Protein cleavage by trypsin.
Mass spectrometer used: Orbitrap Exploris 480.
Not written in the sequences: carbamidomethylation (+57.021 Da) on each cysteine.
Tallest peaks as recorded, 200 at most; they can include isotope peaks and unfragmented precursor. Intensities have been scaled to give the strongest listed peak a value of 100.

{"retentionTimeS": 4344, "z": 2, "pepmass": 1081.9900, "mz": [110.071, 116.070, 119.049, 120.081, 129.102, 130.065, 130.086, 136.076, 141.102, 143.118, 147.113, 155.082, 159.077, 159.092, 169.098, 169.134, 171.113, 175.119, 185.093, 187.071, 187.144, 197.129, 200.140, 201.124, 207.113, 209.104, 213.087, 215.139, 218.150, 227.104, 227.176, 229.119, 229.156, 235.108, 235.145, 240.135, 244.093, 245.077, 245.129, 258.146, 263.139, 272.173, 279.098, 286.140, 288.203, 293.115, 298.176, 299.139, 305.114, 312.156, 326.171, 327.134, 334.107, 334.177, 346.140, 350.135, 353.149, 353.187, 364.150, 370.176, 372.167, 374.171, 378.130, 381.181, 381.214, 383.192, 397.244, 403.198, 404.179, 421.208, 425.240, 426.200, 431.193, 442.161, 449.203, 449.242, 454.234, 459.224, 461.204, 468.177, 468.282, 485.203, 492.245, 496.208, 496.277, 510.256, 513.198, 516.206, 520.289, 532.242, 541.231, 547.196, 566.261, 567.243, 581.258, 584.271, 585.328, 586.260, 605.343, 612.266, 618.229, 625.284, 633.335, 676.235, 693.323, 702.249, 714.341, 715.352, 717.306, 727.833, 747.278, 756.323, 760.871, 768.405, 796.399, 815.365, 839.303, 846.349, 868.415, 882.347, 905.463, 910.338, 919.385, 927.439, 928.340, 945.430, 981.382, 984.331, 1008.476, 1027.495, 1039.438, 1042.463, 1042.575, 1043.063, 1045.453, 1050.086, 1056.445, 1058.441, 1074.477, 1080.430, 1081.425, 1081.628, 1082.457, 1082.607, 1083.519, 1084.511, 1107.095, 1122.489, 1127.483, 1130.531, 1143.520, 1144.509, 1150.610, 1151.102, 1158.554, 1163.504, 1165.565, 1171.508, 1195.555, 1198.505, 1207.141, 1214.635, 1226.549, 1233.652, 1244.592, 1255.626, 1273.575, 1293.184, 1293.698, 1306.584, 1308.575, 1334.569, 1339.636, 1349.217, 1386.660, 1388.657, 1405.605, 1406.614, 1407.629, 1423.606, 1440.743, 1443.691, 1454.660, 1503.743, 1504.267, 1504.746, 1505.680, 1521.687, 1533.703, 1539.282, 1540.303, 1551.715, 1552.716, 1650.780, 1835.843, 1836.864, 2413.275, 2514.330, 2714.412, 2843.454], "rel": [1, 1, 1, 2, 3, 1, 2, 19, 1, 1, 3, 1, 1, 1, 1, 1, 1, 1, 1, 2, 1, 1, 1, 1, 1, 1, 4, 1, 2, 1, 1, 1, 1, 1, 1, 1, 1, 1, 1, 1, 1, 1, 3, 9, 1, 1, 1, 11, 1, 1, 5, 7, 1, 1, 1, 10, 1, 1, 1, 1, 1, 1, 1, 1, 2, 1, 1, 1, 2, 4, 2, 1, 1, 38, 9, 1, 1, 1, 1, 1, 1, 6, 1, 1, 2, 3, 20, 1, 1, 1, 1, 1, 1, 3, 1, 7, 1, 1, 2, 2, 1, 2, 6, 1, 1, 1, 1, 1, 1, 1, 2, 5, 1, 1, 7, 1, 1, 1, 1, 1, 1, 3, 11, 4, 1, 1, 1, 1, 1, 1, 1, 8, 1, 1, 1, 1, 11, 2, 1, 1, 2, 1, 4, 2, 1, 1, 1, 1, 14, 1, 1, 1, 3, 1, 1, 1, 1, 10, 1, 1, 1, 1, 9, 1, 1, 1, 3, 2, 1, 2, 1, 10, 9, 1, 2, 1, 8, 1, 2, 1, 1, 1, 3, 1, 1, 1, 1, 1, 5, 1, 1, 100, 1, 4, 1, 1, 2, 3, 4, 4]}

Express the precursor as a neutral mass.
M = (m/z − 1.00728) × 2 = 2161.965 Da.

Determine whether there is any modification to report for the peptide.
None.

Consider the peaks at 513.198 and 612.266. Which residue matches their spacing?
The gap is 99.068, which matches valine (V), residue mass 99.068.

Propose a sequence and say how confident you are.
YYDAVPDIVAHYMDEYAK
Chance of being right: 0.99
Alternatives: none close

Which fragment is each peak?
110.071 immonium H | 129.102 y1-H2O | 130.086 y1-NH3 | 136.076 immonium Y | 143.118 internal AV-CO | 147.113 y1 | 159.077 internal DA-CO | 169.134 internal VP-CO | 171.113 internal AV | 185.093 internal PD-CO | 187.071 internal DA | 197.129 internal VP | 200.140 y2-H2O | 201.124 y2-NH3 | 207.113 internal YA-CO | 209.104 internal AH | 213.087 internal PD | 218.150 y2 | 229.119 internal DI | 235.108 internal YA | 245.077 internal DE | 279.098 internal YD | 286.140 internal DAV | 293.115 internal EY | 299.139 a2 | 312.156 internal VPD | 326.171 internal PDI | 327.134 b2 | 346.140 internal EYA-H2O | 350.135 internal YDA | 364.150 internal EYA | 372.167 internal AHY | 381.214 y3 | 383.192 internal DAVP | 425.240 internal VPDI | 442.161 b3 | 449.203 internal YDAV | 485.203 a4 | 492.245 y4-H2O | 496.277 internal PDIVA | 510.256 y4 | 513.198 b4 | 547.196 internal HYMD | 584.271 a5 | 612.266 b5 | 625.284 y5 | 633.335 internal PDIVAH | 727.833 y12++ | 756.323 y6 | 919.385 y7 | 1056.445 y8 | 1127.483 y9 | 1226.549 y10 | 1244.592 b11 | 1339.636 y11 | 1454.660 y12 | 1533.703 y13-H2O | 1551.715 y13 | 1552.716 y13 M+1 | 1650.780 y14

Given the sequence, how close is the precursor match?
From the calculated m/z, 1081.9906, an error of -0.6 ppm follows.

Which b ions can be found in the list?
b2, b3, b4, b5 and b11.